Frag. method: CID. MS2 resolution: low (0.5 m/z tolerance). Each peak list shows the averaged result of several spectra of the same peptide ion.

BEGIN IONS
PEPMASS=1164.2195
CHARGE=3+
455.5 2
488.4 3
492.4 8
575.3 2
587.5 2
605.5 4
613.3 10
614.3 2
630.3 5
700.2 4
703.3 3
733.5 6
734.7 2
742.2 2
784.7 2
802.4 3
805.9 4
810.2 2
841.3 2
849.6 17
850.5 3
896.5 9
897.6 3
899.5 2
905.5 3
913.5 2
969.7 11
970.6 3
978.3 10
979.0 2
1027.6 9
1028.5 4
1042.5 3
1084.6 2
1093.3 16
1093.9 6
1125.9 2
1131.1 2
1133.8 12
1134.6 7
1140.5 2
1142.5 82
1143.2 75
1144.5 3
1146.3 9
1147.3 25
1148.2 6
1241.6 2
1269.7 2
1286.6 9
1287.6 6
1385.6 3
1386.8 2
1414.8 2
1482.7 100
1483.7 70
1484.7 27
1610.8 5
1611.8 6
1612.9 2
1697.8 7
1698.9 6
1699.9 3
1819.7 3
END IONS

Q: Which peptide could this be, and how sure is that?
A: DEDTQAM(+15.99)PFRVTEQESKPVQMMYQIGLFR [firm, 98%]

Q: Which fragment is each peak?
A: 492.4: y4; 605.5: y5; 733.5: y6; 805.9: y13²⁺; 849.6: y14²⁺; 896.5: y7; 978.3: y16²⁺; 1027.6: y8; 1028.5: y8 M+1; 1042.5: y17²⁺; 1093.3: y18²⁺; 1133.8: y19-H2O²⁺; 1142.5: y19²⁺; 1269.7: y10-NH3; 1286.6: y10; 1287.6: y10 M+1; 1385.6: y11; 1482.7: y12; 1483.7: y12 M+1; 1610.8: y13; 1611.8: y13 M+1; 1697.8: y14; 1698.9: y14 M+1

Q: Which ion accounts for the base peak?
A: It is y12 at m/z 1482.7: the last 12 residues (PVQMMYQIGLFR), charge 1+.

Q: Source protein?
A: Ovalbumin (SERPINB14, P01012), residues 191 to 219.